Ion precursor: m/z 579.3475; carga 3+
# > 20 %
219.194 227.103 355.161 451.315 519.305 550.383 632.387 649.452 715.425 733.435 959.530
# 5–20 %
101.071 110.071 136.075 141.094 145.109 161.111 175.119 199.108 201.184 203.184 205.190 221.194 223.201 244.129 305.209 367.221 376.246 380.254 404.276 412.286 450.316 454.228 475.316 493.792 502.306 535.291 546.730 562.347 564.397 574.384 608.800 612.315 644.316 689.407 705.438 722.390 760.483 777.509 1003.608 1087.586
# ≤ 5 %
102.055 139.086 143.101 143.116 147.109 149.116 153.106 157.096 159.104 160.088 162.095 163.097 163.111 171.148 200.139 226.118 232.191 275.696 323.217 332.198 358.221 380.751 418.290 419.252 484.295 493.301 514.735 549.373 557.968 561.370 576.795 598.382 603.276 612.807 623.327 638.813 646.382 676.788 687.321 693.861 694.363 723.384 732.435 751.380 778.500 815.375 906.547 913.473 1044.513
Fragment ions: Q immonium 101.071, E immonium 102.055, int. TP 199.108, int. PE 227.103, y2^2 275.696, tag ion 305.209, int. PEQ 355.161, b1 404.276, y1 451.315, int. PEQV 454.228, y6-18^2 493.301, y6-17^2 493.792, y6^2 502.306, b2 519.305, y2 550.383, b3 632.387, y3 649.452, a4 705.438, b4-18 715.425, b4 733.435, y4-17 760.483, y4 777.509, y5 906.547, b6 959.530, y6 1003.608, b7 1087.586
Interpretation: [+304.2054]-VDLTPEQVVK[+304.2054] - 99%
Modifications: an iTRAQ 8-plex tag on the N-terminus and an iTRAQ 8-plex tag on K10
Calculated mass: 1735.0341 Da
Intensity explained: 61%
Bonds covered: 9 of 9
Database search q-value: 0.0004
Source protein: anthranilate phosphoribosyltransferase (PTTT1_LOCUS18521, A0A8J9X1S0)
Residues: 133-142
Taxon: Phaeodactylum tricornutum
Neutral mass: 1735.021 Da

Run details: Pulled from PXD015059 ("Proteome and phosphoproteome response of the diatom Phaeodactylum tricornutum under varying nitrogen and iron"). Species: Phaeodactylum tricornutum. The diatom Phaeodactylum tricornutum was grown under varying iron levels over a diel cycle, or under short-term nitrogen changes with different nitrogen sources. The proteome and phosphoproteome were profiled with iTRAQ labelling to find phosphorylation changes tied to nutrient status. Conditions of this sample: material: cells. Cleavage enzyme: trypsin. The instrument used was LTQ Orbitrap Velos.